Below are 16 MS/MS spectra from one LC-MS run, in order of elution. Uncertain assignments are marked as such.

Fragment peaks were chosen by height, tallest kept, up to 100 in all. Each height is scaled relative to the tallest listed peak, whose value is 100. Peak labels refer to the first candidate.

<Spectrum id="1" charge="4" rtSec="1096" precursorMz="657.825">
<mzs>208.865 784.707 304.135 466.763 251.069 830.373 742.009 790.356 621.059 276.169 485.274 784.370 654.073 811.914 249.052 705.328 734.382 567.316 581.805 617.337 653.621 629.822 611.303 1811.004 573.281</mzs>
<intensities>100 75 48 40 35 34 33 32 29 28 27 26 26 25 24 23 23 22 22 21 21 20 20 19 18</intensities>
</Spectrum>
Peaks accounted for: none
Proposed sequence: none found
Precursor neutral mass: 2627.271 Da

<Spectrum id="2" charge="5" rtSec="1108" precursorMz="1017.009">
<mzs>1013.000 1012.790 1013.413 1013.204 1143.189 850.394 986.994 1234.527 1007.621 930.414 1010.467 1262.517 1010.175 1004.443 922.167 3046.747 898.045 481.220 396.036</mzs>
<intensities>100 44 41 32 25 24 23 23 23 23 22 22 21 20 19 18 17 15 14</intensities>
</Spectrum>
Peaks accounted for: none
Proposed sequence: unknown
Precursor neutral mass: 5080.009 Da

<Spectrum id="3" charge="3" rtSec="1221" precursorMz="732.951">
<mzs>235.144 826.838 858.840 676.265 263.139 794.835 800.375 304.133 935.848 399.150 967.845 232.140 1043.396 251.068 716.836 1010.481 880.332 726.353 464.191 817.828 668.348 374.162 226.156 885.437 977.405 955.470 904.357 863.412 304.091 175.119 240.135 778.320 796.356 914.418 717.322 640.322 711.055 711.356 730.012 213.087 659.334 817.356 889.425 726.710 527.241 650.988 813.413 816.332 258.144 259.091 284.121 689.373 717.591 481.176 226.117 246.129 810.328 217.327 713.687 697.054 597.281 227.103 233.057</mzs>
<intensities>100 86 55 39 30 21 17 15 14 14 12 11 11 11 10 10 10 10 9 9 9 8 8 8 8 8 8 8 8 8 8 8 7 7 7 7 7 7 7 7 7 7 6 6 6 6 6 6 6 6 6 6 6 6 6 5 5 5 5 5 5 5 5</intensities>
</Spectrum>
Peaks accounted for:
ion	m/z
y_1 +R	175.12
y_2 +G	232.14
y_4 +CE	464.19
y_6 +PD	676.27
y_8 +GM[+15.9949]	880.33
y_9 +Y	1043.40
y_15++	858.84
y_17++ +CD	967.85
b_2 +YV	263.14
b_4 +CD	481.18
y_8-CH4SO	816.33
y_15-CH4SO++	826.84
a_2	235.14
int. PGE	284.12
int. DPGE	399.15
Proposed sequence: YVCDPGEDKM[+15.9949]YGM[+15.9949]PDCEGR [0.90]
Precursor neutral mass: 2195.831 Da

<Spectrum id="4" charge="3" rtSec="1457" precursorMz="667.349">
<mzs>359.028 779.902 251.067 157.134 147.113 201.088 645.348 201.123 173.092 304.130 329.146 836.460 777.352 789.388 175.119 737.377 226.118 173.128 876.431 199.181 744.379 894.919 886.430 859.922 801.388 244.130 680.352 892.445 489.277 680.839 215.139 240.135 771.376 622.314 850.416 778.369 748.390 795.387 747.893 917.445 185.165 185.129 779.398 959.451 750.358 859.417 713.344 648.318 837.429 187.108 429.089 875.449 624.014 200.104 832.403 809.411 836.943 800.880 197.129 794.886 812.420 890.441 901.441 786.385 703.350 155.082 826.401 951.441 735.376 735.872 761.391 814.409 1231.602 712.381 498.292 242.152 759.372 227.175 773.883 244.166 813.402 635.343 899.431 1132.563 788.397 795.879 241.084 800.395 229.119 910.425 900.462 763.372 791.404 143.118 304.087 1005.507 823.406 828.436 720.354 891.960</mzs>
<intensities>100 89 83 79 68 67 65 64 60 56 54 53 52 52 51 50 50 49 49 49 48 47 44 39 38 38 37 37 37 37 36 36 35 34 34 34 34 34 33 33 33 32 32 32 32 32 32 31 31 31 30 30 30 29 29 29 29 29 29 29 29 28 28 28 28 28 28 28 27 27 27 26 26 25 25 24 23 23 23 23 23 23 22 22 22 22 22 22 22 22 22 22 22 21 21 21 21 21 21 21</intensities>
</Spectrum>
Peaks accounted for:
ion	m/z
y_1 +R	175.12
y_5	648.32
y_6 +E	777.35
y_7 +V	876.43
y_9 +QK	1132.56
y_11++ +VQ	680.35
y_12++ +Q	744.38
y_13++ +A	779.90
y_14++ +L	836.46
y_15++ +Q	900.46
b_2 +AE	201.09
b_3 +Q	329.15
b_14++	814.41
y_10-NH3++	622.31
y_12-CH4SO++	712.38
y_12-H2O++	735.38
y_12-NH3++	735.87
y_13-NH3++	771.38
y_15-NH3++	891.96
a_2	173.09
Proposed sequence: AEQLAQVQQKVEQM[+15.9949]TPR [0.95]
PTMs: oxidation on M14
Explained intensity: 23%
Backbone bonds with an ion: 11 of 16
Precursor neutral mass: 1999.025 Da
Order not fixed by the main ion series: A1-E2, V7-Q8, Q9-K10, Q13-M14, T15-P16

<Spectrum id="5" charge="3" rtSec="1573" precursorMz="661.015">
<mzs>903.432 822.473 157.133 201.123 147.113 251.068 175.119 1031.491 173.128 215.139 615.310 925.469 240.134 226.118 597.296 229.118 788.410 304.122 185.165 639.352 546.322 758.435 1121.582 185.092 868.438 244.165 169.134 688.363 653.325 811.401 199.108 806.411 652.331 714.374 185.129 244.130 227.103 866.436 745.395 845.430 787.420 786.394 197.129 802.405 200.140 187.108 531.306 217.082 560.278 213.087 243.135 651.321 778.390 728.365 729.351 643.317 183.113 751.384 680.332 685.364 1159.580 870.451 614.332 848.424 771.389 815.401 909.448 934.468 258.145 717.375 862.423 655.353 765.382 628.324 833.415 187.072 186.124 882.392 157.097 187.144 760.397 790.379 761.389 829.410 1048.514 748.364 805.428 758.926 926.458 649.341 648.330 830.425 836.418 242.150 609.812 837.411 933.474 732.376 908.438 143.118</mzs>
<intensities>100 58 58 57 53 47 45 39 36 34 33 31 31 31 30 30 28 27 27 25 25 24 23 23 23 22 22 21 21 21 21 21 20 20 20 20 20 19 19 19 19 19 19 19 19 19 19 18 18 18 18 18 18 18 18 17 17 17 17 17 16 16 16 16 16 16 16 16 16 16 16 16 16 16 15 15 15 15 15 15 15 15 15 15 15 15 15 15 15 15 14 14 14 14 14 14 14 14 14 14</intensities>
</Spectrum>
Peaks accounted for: none
Proposed sequence: unassigned
Precursor neutral mass: 1980.023 Da

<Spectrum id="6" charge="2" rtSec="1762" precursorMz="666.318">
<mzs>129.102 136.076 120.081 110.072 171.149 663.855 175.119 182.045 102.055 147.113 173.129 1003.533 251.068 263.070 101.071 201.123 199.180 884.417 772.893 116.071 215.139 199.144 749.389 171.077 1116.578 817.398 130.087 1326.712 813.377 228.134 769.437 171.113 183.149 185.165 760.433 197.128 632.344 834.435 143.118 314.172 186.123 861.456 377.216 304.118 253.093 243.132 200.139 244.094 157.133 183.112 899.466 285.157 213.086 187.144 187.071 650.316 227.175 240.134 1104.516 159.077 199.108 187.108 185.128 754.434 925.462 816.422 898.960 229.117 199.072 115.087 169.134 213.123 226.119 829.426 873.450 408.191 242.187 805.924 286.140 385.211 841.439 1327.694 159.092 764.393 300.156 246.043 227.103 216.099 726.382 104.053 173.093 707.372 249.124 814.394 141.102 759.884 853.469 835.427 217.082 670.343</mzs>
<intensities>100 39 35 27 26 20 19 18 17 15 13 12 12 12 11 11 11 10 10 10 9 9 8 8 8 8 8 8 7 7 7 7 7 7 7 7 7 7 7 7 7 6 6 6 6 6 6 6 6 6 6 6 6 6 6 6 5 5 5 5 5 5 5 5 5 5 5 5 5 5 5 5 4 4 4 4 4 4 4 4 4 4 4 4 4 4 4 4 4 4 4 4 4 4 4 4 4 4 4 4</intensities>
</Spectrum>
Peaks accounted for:
ion	m/z
y_1 +K	147.11
y_4 +CSA	408.19
y_6 +LE	650.32
y_7 +Y	813.38
y_8 +A	884.42
y_10 +GY	1104.52
b_2 +IN	228.13
b_3 +G	285.16
y_1-H2O	129.10
y_1-NH3	130.09
y_2-NH3	201.12
a_2	200.14
imm(E)	102.06
imm(Y)	136.08
Proposed sequence: INGYAYLECSAK [0.90]
Precursor neutral mass: 1330.621 Da

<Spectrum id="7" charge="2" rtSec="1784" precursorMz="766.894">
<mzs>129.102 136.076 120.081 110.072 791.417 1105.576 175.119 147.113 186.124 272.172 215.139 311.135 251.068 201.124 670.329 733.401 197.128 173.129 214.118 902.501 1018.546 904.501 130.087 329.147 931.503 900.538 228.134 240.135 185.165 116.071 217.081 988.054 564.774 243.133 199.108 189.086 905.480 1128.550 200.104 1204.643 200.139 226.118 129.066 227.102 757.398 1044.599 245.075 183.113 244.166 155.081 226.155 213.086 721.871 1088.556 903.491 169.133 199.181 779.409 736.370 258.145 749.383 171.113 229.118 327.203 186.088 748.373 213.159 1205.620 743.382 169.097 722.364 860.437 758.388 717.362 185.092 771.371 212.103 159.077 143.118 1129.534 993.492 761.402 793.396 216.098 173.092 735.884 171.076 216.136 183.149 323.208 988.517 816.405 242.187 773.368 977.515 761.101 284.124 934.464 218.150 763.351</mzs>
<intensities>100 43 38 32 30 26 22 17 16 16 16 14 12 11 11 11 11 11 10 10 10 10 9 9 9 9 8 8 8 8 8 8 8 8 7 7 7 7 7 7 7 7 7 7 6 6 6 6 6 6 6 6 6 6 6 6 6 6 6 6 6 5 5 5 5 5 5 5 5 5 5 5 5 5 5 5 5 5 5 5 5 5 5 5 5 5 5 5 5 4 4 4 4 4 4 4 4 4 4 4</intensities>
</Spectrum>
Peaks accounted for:
ion	m/z
y_1 +R	175.12
y_8	791.42
y_9 +L	904.50
y_10 +N	1018.55
y_11 +S	1105.58
y_12 +V	1204.64
b_3 +EAQ	329.15
y_7-NH3	717.36
y_11-NH3	1088.56
b_3-H2O	311.14
a_2	173.09
precursor-NH3++	758.39
imm(F)	120.08
Proposed sequence: EAQVSNLGGGNFAIR [0.90]
PTMs: none
Explained intensity: 20%
Backbone bonds with an ion: 6 of 14
Precursor neutral mass: 1531.773 Da
Order not fixed by the main ion series: E1-Q3, G8-I14

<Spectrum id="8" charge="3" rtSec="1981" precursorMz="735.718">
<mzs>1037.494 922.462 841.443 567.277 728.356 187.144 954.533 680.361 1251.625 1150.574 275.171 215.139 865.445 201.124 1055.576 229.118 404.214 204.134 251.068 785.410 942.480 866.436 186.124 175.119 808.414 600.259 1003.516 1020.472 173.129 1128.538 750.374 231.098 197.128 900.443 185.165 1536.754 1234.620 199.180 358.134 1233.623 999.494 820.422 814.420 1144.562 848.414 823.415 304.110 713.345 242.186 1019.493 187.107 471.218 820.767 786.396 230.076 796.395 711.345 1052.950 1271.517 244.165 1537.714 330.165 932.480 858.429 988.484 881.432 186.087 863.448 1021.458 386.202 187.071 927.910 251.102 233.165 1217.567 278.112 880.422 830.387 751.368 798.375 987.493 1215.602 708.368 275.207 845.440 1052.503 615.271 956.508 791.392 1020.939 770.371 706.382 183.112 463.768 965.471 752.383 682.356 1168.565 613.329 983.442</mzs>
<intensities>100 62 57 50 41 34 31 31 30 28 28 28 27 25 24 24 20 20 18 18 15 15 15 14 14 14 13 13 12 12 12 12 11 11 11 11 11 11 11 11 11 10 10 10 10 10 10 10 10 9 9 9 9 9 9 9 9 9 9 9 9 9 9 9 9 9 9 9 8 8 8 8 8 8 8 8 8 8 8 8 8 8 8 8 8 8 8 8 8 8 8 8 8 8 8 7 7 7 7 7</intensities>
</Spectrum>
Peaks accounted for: none
Proposed sequence: none found
Precursor neutral mass: 2204.132 Da

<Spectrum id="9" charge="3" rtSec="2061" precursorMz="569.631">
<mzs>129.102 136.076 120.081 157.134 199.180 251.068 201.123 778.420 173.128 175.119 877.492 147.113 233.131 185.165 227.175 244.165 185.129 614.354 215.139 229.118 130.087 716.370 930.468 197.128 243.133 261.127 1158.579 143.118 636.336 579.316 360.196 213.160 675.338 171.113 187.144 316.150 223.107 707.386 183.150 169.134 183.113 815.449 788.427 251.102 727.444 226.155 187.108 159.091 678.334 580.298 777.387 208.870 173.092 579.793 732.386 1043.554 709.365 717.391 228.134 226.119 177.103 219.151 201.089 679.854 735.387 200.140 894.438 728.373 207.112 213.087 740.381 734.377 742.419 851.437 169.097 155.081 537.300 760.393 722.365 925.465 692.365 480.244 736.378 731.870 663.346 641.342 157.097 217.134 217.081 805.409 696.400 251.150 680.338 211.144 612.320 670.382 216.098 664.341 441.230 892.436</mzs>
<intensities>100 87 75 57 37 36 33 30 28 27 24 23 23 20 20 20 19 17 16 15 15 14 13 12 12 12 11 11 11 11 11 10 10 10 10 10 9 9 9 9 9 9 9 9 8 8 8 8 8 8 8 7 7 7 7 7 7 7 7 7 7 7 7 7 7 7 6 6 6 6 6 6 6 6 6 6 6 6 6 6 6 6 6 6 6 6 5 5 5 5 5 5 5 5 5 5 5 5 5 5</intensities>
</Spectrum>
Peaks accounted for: none
Proposed sequence: none found
Precursor neutral mass: 1705.871 Da
Some peaks fit a peptide that may have been co-isolated: AIYSLDLDVHYTAPK [z=3] - y_1 147.11, b_2 185.13, y_2 244.17, y_5 579.32, y_6 716.37, y_8 930.47, y_9 1043.55, y_10 1158.58

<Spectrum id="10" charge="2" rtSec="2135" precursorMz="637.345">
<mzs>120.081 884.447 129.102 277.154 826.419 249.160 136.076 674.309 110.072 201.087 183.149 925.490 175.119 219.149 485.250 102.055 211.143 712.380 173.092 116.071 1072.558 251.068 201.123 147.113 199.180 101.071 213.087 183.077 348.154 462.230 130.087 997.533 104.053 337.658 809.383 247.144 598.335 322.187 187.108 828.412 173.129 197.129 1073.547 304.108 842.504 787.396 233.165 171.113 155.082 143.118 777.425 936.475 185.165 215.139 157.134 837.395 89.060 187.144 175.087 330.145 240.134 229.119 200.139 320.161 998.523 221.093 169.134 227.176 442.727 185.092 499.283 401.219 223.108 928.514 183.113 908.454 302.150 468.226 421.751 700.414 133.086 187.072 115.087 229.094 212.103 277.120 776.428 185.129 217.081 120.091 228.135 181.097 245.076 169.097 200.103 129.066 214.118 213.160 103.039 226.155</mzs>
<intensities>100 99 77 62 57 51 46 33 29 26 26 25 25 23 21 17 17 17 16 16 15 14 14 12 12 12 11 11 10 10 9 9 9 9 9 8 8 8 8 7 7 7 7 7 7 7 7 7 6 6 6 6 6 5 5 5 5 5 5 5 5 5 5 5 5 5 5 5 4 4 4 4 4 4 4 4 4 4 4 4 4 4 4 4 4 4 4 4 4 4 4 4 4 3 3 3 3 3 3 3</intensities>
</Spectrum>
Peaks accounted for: none
Proposed sequence: no peptide assigned
Precursor neutral mass: 1272.675 Da
Some peaks fit a peptide that may have been co-isolated: EAFVNNIYFR [z=2] - y_1 175.12, b_2 201.09, y_2 322.19, b_3 348.15, y_3 485.25, y_4 598.34, y_5 712.38, y_6 826.42, y_7 925.49, y_8 1072.56

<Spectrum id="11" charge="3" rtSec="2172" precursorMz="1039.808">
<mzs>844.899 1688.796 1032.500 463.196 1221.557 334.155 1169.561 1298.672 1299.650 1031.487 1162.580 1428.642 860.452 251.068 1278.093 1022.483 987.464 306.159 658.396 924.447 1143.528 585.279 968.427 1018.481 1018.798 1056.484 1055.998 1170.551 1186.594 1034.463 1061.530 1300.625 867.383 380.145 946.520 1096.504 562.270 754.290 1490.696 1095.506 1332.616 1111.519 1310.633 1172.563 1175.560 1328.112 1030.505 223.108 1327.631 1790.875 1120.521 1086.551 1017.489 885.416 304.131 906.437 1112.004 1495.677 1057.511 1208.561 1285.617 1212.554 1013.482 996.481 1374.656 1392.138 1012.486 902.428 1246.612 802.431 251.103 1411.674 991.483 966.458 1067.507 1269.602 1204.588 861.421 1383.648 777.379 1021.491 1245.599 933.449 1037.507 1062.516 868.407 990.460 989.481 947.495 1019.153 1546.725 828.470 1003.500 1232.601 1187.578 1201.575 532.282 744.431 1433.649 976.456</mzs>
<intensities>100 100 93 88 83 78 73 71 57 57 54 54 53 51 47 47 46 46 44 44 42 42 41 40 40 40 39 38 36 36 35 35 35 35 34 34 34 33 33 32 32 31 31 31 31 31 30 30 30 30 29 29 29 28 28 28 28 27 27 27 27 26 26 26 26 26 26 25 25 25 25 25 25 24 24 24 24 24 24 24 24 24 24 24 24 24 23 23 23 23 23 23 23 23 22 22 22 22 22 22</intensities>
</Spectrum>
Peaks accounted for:
ion	m/z
y_5	532.28
y_7 +VI	744.43
y_9 +CV	946.52
y_10 +D	1061.53
y_11 +T	1162.58
y_14 +GEM[+15.9949]	1495.68
b_9	933.45
b_10 +Y	1096.50
y_13-CH4SO	1374.66
Proposed sequence: STSDEALKTYFESYGEM[+15.9949]TDCVVIRDGGK [0.90]
Precursor neutral mass: 3116.402 Da
Probable co-eluting peptide: FWEVISDEHGIDPTGTYHGDSDLQLER [z=3] - b_2 334.16, b_3 463.20, y_11 1332.62, b_12 1428.64, y_12 1433.65

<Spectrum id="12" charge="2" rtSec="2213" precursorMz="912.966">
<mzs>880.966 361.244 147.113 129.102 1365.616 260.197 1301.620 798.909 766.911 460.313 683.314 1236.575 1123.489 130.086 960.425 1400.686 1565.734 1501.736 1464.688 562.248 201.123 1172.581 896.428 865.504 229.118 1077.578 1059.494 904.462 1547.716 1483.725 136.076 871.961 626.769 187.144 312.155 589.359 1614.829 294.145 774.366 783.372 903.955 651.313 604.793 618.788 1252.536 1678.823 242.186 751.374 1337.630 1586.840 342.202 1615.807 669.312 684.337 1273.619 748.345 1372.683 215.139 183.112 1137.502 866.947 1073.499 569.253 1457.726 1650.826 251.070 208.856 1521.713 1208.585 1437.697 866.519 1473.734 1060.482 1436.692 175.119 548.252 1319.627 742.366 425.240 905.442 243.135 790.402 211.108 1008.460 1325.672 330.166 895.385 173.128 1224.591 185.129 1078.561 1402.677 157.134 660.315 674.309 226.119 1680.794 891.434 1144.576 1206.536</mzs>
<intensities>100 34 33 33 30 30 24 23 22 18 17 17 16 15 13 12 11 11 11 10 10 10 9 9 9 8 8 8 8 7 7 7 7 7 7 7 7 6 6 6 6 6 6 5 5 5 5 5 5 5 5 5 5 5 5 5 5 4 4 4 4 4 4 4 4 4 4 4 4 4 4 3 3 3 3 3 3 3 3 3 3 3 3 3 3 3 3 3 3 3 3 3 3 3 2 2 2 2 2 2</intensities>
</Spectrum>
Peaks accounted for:
ion	m/z
y_1 +K	147.11
y_2 +L	260.20
y_3 +T	361.24
y_4 +V	460.31
y_5 +E	589.36
y_7 +YI	865.50
y_9 +PD	1077.58
y_12 +M[+15.9949]CR	1483.73
y_12++	742.37
y_13++ +I	798.91
b_2 +ID	229.12
b_3 +I	342.20
b_6 +M[+15.9949]CR	748.35
b_8 +PD	960.43
b_9 +Y	1123.49
b_9++	562.25
b_10 +I	1236.58
b_10++	618.79
b_11 +E	1365.62
b_11++	683.31
b_12 +V	1464.69
b_13 +T	1565.73
b_13++	783.37
b_14 +L	1678.82
y_1-H2O	129.10
y_1-NH3	130.09
y_2-H2O	242.19
y_13-CH4SO++	766.91
y_13-NH3++	790.40
b_2-H2O	211.11
b_4-CH4SO	425.24
b_8-CH4SO	896.43
b_9-CH4SO	1059.49
b_10-CH4SO	1172.58
b_11-CH4SO	1301.62
b_11-H2O++	674.31
b_12-CH4SO	1400.69
b_13-CH4SO	1501.74
b_13-H2O	1547.72
b_13-H2O++	774.37
a_2	201.12
a_10	1208.59
a_11	1337.63
a_12	1436.69
a_14	1650.83
precursor-CH4SO++	880.97
precursor-H2O++	903.96
int. TL-CO	187.14
int. TL	215.14
int. IE	243.14
int. EVT-H2O	312.16
int. EVT	330.17
imm(Y)	136.08
precursor-H2O++ isotope	904.46
a_12 isotope	1437.70
Proposed sequence: IDIM[+15.9949]CRPDYIEVTLK [0.90]
Precursor neutral mass: 1823.917 Da

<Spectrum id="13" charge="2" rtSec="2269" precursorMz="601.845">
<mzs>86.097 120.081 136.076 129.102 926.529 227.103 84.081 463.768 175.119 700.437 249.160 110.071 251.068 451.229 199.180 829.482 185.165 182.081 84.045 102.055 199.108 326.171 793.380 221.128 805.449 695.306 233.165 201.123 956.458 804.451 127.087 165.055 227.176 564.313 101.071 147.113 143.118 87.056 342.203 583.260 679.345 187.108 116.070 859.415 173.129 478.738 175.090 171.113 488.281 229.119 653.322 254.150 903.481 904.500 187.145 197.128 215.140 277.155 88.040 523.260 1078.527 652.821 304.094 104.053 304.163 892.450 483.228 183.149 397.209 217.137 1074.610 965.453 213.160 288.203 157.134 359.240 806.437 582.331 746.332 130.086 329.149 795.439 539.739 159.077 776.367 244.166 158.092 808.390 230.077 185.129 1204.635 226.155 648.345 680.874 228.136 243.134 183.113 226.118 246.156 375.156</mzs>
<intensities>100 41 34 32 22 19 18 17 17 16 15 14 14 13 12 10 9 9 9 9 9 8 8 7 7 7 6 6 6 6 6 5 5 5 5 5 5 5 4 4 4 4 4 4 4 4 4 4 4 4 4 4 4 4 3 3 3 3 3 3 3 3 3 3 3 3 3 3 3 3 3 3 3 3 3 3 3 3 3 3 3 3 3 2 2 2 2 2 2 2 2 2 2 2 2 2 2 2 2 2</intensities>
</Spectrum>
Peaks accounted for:
ion	m/z
y_1 +R	175.12
y_2 +A	246.16
y_3 +I	359.24
y_4 +E	488.28
y_6 +VL	700.44
y_7 +E	829.48
y_8 +P	926.53
y_8++	463.77
b_2 +LY	277.16
y_1-NH3	158.09
a_2	249.16
int. PEV	326.17
int. EVL	342.20
imm(E-H2O)	84.05
imm(L/I)	86.10
imm(E)	102.06
imm(Y)	136.08
Proposed sequence: LYPEVLEIAR [0.90]
PTMs: none
Explained intensity: 38%
Backbone bonds with an ion: 7 of 9
Precursor neutral mass: 1201.675 Da
Order not fixed by the main ion series: L1-Y2, V5-L6

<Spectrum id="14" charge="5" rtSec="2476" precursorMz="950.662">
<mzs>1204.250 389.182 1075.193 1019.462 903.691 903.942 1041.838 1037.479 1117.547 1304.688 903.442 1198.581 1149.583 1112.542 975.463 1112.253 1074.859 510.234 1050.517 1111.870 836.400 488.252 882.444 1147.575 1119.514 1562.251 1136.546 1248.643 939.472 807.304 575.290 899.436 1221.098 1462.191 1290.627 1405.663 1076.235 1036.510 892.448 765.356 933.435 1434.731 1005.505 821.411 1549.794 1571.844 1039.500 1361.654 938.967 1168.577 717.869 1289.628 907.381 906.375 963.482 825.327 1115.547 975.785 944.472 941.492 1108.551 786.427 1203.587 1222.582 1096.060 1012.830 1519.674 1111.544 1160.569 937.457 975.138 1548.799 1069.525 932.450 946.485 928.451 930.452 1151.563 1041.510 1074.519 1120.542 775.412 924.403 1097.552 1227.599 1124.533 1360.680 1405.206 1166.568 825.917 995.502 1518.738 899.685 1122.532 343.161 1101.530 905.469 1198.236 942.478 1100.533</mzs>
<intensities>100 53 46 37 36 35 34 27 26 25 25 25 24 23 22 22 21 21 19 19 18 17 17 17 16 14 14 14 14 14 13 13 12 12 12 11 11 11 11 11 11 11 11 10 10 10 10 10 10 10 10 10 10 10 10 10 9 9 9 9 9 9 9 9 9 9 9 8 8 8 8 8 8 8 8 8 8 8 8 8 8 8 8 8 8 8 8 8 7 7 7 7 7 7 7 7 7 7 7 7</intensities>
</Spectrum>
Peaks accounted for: none
Proposed sequence: no peptide assigned
Precursor neutral mass: 4748.274 Da

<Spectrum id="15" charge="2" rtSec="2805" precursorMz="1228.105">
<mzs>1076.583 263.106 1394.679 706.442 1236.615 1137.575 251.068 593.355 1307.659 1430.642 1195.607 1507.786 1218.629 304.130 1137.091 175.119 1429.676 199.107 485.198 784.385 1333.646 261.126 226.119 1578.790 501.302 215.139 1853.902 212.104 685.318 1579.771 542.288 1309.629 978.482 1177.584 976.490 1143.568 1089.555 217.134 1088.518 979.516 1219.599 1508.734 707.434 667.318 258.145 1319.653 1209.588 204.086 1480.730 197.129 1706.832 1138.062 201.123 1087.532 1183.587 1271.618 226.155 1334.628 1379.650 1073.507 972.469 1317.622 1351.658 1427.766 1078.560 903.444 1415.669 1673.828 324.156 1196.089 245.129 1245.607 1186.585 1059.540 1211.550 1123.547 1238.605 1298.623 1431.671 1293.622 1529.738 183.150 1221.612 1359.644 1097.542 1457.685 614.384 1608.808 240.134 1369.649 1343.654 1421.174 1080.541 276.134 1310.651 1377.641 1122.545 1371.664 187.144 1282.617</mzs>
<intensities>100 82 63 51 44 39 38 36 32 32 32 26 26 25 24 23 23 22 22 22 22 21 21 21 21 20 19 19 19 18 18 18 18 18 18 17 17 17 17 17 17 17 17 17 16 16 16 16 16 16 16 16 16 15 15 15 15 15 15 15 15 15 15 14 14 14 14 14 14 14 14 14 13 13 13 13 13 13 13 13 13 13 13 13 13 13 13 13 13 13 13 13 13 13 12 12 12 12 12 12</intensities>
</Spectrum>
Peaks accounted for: none
Proposed sequence: no confident match
Precursor neutral mass: 2454.195 Da

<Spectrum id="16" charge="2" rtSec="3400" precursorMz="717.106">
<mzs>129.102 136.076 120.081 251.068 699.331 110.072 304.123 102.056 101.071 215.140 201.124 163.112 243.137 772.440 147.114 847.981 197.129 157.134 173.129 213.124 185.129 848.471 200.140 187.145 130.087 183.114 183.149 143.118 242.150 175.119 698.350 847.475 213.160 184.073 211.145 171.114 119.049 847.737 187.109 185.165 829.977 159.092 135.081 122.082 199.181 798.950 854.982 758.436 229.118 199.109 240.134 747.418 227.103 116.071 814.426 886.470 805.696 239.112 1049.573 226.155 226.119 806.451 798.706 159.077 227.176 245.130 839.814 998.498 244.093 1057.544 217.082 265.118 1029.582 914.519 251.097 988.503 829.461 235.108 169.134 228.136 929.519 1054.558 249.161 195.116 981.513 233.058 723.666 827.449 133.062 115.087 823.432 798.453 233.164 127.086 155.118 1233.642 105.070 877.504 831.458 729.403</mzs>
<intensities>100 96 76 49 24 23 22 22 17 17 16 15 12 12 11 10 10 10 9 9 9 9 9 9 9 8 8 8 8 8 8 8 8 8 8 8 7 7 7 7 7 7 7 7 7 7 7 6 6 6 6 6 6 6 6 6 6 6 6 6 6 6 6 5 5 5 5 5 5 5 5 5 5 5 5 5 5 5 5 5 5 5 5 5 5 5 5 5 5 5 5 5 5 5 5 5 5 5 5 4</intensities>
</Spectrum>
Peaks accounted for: none
Proposed sequence: not identified
Precursor neutral mass: 1432.197 Da

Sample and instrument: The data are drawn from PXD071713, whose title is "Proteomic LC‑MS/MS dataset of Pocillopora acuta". Material from Pocillopora acuta was analysed. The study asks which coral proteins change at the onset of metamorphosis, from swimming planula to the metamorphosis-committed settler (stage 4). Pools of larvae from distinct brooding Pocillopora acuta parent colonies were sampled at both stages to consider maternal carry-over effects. The sample: material: whole larvae (pool of 10); time: planula larva. Digestion enzyme: trypsin. MS/MS on Q Exactive HF, fragmentation by HCD.